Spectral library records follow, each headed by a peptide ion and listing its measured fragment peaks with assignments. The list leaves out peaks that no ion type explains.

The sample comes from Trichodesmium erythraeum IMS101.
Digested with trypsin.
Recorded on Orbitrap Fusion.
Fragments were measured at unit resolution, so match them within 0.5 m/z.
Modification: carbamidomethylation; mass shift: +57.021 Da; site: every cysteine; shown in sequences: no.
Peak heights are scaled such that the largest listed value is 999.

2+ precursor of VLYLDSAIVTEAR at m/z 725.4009
136.05; 611 "immonium Y"
157.04; 197 "y1-H2O"
175.06; 358 "y1"
185.13; 525 "a2"
213.11; 467 "b2"
246.06; 141 "y2"
476.17; 231 "y4"
575.18; 476 "y5"
673.18; 152 "b6-H2O"
688.31; 408 "y6"
689.32; 118 "y6 M+1"
759.32; 303 "y7"
760.30; 136 "y7 M+1"
846.36; 733 "y8"
847.32; 347 "y8 M+1"
961.40; 999 "y9"
962.40; 332 "y9 M+1"
1074.44; 592 "y10"
1237.49; 732 "y11"
1238.53; 250 "y11 M+1"
P(correct): 0.99

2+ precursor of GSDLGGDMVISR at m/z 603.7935
145.05; 26 "b2"
175.10; 92 "y1"
242.01; 242 "b3-H2O"
244.07; 27 "y2-H2O"
260.05; 177 "b3"
262.09; 89 "y2"
345.09; 37 "a4"
358.15; 50 "y3-NH3"
375.16; 97 "y3"
459.17; 47 "a6"
474.19; 62 "y4"
720.29; 82 "y6"
721.24; 27 "y6 M+1"
777.32; 246 "y7"
778.31; 70 "y7 M+1"
834.32; 999 "y8"
947.39; 139 "y9"
948.42; 36 "y9 M+1"
1062.40; 33 "y10"
P(correct): 0.99